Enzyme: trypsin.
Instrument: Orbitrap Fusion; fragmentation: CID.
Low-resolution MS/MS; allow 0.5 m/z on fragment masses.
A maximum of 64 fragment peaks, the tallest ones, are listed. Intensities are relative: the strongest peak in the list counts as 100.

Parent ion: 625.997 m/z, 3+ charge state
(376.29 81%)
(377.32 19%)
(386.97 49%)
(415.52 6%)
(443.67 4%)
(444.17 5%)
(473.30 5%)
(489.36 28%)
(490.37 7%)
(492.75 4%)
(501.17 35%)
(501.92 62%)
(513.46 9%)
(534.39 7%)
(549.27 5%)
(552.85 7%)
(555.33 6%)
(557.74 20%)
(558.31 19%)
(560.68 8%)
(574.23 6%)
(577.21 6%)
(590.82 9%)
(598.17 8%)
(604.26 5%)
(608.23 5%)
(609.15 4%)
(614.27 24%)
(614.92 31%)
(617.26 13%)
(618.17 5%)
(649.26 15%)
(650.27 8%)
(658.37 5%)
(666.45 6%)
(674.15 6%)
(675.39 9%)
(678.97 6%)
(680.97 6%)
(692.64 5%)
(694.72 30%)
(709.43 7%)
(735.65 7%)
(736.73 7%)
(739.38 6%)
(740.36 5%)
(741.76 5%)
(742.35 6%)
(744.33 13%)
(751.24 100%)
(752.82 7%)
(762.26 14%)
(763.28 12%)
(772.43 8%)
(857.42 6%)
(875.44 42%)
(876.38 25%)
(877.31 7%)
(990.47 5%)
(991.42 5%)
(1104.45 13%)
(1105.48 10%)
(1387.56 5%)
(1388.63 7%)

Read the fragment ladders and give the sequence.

With a charge of 3+, the precursor at m/z 625.997 amounts to 1874.969 Da as a neutral molecule.

y series from the C-terminal end, starting value H2O + H+ (19.018):
y1 376.29: +357.27 = K(+229.16)
y2 489.36: +113.07 = L/I
y3 675.39: +186.03 = W
y4 772.43: +97.04 = P
From the last y ion to the intact peptide (MH+): 1103.55 = a stretch that the mass alone does not identify

b series, read from the N-terminus, beginning at a proton (1.007):
b 649.26: +648.25 = a stretch that the mass alone does not identify
b 762.26: +113.00 = L/I
b 875.44: +113.18 = L/I
b 990.47: +115.03 = D
b 1104.45: +113.98 = a mass that would fit N, or G + G
b 1387.56: +283.11 = perhaps P + W (order unknown)
Last b ion to whole peptide (MH+, less water): 470.41 = perhaps K(+229.16) + L/I (order unknown)

Combined: <gap 648.25>LLD<gap 113.98>PWLK[+229.1629]. These steps give only the mass of each gap. Read L as L or I.

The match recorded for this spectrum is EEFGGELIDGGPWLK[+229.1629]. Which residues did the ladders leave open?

648.25 = EEFGGE (calculated 648.239)
113.98 = GG (calculated 114.043)
Whole peptide: calculated 1874.962 Da, measured 1874.969.

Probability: 99%
Assignments: b14^2 = 751.24, y1 = 376.29, y4^2 = 386.97, b8 = 875.44, y7^2 = 501.17, b13^2 = 694.72, y2 = 489.36, b8 M+1 = 876.38, y9^2 = 614.27, y8^2 = 557.74, y1 M+1 = 377.32, b6 = 649.26, b7 = 762.26, b7-H2O = 744.33, b11 = 1104.45, b11 M+1 = 1105.48, y3 = 675.39, b6 M+1 = 650.27, y4 = 772.43, y2 M+1 = 490.37, b11^2 = 552.85, y10^2 = 678.97, b8-H2O = 857.42, b13 = 1387.56, b9 = 990.47, y3-NH3 = 658.37